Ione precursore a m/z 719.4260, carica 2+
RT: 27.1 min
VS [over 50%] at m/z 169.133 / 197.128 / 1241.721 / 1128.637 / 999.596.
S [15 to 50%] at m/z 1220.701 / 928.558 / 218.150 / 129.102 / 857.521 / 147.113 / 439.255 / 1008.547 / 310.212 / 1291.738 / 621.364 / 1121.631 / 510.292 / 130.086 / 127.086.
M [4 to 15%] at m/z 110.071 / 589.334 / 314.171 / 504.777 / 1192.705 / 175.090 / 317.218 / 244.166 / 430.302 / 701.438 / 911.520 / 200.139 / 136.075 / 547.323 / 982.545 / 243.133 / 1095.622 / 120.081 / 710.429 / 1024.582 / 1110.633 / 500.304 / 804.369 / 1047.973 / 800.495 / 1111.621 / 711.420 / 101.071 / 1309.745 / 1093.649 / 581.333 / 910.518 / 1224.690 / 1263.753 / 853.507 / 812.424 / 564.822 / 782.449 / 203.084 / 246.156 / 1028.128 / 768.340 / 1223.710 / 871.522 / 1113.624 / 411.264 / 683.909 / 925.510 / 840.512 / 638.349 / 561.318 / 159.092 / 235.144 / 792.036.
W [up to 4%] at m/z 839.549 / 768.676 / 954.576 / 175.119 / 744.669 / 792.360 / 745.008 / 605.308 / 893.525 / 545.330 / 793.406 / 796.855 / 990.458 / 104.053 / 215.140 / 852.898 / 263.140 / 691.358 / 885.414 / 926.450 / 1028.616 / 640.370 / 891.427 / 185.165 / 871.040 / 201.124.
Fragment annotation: y(1)+ at 147.113, y(2)+ at 218.150, y(3)+ at 317.218, y(4)+ at 430.302, y(5)+ at 545.330, y(7)+ at 800.495, y(8)+ at 857.521, y(9)+ at 928.558, y(10)+ at 999.596, y(10)++ at 500.304, y(11)+ at 1128.637, y(11)++ at 564.822, y(12)+ at 1241.721, y(12)++ at 621.364, b(2)+ at 197.128, b(3)+ at 310.212, b(4)+ at 439.255, b(5)+ at 510.292, b(6)+ at 581.333, b(7)+ at 638.349, b(9)+ at 893.525, b(10)+ at 1008.547, b(10)++ at 504.777, b(11)+ at 1121.631, b(11)++ at 561.318, b(12)+ at 1220.701, b(13)+ at 1291.738, y(1)-H2O+ at 129.102, y(1)-NH3+ at 130.086, y(2)-H2O+ at 200.139, y(2)-NH3+ at 201.124, y(11)-H2O+ at 1110.633, y(12)-H2O+ at 1223.710, y(12)-NH3+ at 1224.690, a(2)+ at 169.133, a(12)+ at 1192.705, internal LE-CO at 215.140, internal LE at 243.133, internal LEA at 314.171
Putative peptide: [+26.0157]-AVLEAAGVRDIVAK
How sure: 70%
Precursor neutral mass: 1436.837 Da

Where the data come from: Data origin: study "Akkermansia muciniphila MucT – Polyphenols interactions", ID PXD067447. Sample species: Akkermansia muciniphila ATCC BAA-835. Conditions of this sample: strain: MucT (ATCC BAA-835); material: cells; medium: basal medium; treatment: vehicle control; time: 21 h. Enzyme: trypsin. How were the spectra acquired? On Orbitrap Exploris 480, using HCD.